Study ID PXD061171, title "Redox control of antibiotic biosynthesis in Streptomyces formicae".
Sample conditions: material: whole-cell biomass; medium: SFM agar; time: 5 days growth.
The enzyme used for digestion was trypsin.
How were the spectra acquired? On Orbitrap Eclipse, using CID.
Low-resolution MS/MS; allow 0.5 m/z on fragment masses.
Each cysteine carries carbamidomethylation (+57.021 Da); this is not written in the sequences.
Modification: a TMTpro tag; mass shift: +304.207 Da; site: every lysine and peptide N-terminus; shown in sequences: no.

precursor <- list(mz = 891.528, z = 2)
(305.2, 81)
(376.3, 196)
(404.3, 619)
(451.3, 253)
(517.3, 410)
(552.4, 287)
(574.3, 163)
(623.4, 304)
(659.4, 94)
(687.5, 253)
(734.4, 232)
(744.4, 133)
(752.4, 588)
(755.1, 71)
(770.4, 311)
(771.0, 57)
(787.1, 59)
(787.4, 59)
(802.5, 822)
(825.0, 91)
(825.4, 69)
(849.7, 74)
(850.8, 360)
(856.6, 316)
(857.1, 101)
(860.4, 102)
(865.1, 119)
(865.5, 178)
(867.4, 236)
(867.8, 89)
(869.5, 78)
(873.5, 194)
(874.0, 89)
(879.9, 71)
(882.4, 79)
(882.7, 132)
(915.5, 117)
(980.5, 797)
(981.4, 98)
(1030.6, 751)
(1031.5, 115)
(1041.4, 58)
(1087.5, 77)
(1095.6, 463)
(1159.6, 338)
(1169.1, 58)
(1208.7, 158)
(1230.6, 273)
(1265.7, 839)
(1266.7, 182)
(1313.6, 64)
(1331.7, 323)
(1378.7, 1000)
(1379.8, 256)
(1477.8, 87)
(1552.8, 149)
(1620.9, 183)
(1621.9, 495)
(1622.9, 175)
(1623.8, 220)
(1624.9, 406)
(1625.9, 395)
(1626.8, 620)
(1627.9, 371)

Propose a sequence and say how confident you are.
VIGLDIDEATK
P(correct): 99%

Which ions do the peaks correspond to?
376.3 a1
404.3 b1
451.3 y1
517.3 b2
552.4 y2
574.3 b3
623.4 y3
659.4 a4
687.5 b4
734.4 y4-H2O
752.4 y4
802.5 b5
867.4 y5
882.7 p-H2O(2+)
915.5 b6
980.5 y6
981.4 y6 isotope
1030.6 b7
1031.5 b7 isotope
1095.6 y7
1159.6 b8
1208.7 y8
1230.6 b9
1265.7 y9
1266.7 y9 isotope
1313.6 b10-H2O
1331.7 b10
1378.7 y10
1379.8 y10 isotope

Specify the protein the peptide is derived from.
non-specific serine/threonine protein kinase (KY5_4098c, A0A291QC80), residues 448 to 458.

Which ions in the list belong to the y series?
y1, y2, y3, y4, y5, y6, y7, y8, y9 and y10.

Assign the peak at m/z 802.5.
m/z 802.5 is assigned as b5, that is, the first 5 residues (VIGLD), charge 1+.

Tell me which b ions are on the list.
b1, b2, b3, b4, b5, b6, b7, b8, b9 and b10.